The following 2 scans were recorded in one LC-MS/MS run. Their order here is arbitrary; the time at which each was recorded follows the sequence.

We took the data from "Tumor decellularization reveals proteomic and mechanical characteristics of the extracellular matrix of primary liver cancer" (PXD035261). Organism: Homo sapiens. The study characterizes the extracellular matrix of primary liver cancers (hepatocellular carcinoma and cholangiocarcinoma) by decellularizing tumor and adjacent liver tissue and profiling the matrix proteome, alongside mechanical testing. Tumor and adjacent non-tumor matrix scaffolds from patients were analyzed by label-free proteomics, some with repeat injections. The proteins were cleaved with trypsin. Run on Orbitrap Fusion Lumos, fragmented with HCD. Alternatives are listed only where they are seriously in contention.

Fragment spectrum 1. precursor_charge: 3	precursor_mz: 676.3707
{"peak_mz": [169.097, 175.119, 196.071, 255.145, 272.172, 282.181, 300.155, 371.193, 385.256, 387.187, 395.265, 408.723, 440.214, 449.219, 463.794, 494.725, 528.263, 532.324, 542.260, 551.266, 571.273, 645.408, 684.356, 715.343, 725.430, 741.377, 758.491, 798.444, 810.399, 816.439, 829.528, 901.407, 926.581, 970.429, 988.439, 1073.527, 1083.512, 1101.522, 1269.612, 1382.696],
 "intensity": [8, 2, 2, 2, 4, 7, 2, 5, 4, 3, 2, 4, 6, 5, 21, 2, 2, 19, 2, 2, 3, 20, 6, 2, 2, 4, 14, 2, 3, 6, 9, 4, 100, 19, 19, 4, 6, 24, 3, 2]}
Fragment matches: {"internal PA": 169.097, "y(1)": 175.119, "y(2)-NH3": 255.145, "y(2)": 272.172, "internal IPA": 282.181, "b(7) 2+": 371.193, "y(3)": 385.256, "b(3)": 387.187, "internal IPAI": 395.265, "y(8) 2+": 463.794, "b(9) 2+": 494.725, "y(4)": 532.324, "b(10)-H2O 2+": 542.260, "b(10) 2+": 551.266, "b(5)": 571.273, "y(5)": 645.408, "b(6)": 684.356, "b(7)": 741.377, "y(6)": 758.491, "y(7)": 829.528, "b(8)": 901.407, "y(8)": 926.581, "b(9)-H2O": 970.429, "b(9)": 988.439, "a(10)": 1073.527, "b(10)-H2O": 1083.512, "b(10)": 1101.522, "b(12)": 1269.612, "b(13)": 1382.696}
Candidate peptides:
1) KQ[Deamidated]EPSLGC[Carbamidomethyl]SIPAILFLPR	secure, 98%
tR = 108.8 min

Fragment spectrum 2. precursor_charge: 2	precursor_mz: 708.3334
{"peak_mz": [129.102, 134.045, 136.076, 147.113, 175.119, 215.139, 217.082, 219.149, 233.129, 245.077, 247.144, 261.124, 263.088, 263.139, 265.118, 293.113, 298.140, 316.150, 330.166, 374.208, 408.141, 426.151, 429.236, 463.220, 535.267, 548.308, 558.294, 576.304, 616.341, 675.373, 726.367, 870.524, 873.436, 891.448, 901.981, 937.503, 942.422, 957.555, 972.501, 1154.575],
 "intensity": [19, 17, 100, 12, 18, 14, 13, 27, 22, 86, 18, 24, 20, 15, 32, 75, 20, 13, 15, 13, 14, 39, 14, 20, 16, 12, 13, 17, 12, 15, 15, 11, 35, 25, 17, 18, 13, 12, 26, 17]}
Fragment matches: {"y(1)": 134.045, "immonium Y": 136.076, "internal SE": 217.082, "a(2)": 219.149, "y(2)-H2O": 245.077, "b(2)": 247.144, "y(2)": 263.088, "internal VY": 263.139, "internal YE-CO": 265.118, "internal YE": 293.113, "internal VSE-H2O": 298.140, "internal VSE": 316.150, "internal SEI": 330.166, "y(3)-H2O": 408.141, "y(3)": 426.151, "internal VSEI": 429.236, "b(4)": 463.220, "a(5)": 548.308, "b(5)-H2O": 558.294, "b(5)": 576.304, "b(6)": 675.373, "b(8)-H2O": 873.436, "b(8)": 891.448, "b(9)-H2O": 972.501}
Candidate peptides:
1) FVSEIVDTVYED	secure, 99%
tR = 86.1 min